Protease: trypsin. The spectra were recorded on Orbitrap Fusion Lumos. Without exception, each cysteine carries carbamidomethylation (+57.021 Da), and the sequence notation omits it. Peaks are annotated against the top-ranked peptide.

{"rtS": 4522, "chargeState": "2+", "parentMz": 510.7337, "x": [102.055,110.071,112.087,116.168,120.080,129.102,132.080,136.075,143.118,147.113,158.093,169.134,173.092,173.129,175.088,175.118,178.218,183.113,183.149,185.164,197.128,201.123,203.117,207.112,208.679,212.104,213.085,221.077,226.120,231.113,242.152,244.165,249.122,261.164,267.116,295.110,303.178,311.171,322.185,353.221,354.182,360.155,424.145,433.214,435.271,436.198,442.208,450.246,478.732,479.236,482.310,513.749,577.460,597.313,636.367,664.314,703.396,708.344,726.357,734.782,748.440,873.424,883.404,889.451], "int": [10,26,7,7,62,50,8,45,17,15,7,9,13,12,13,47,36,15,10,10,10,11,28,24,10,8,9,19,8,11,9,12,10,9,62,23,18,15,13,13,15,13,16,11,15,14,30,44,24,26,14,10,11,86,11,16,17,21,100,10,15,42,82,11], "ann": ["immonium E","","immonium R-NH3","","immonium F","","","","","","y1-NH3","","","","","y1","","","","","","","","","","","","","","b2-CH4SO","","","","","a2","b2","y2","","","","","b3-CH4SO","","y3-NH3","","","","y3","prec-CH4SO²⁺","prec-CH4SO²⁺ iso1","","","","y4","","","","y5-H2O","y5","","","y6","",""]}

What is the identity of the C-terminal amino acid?
R, that is, arginine.

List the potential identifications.
M(ox)FEFFQR 99%